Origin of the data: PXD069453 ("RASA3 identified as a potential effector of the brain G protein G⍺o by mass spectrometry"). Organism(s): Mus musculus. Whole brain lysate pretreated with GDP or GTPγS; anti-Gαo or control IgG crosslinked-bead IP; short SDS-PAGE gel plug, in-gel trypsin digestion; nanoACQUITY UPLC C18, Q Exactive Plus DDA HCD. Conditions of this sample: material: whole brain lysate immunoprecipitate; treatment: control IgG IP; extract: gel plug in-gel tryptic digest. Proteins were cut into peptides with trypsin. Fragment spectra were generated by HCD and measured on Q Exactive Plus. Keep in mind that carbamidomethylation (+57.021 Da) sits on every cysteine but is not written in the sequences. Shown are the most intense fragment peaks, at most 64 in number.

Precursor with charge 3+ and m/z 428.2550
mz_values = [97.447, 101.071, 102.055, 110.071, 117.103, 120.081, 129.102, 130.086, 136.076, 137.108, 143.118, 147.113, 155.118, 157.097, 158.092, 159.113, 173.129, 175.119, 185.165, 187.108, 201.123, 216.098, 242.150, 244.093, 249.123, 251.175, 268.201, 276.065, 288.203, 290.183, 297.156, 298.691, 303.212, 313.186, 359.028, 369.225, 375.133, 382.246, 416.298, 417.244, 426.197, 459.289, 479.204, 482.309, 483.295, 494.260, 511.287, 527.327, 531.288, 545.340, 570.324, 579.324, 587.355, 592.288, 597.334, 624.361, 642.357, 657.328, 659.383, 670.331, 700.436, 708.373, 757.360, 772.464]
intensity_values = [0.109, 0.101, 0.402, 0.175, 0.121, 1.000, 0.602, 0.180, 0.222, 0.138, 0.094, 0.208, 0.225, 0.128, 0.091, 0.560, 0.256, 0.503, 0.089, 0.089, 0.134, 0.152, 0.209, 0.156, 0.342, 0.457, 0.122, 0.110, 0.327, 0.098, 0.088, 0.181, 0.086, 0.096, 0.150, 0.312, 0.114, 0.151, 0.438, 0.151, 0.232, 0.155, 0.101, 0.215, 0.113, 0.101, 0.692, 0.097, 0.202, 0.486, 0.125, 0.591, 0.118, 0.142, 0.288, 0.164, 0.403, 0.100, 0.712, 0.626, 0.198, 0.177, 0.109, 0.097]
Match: (+26.02)-LKNELNELRK [probable]
Calculated monoisotopic mass: 1281.7405 Da
Precursor mass error: +2.1 ppm
Matched intensity: 36%
Cleavages seen: 8 of 9
Protein: Unconventional myosin-Va (Myo5a, Q99104)
Peak annotations: {"E immonium": 102.06, "y1-H2O": 129.10, "y1-NH3": 130.09, "y1": 147.11, "b2-NH3": 251.18, "b2": 268.20, "y2": 303.21, "b3": 382.25, "y3": 416.30, "a4": 483.30, "b4-NH3": 494.26, "b4": 511.29, "y4-H2O": 527.33, "y4": 545.34, "b5": 624.36, "y5-NH3": 642.36, "y5": 659.38, "y6": 772.46}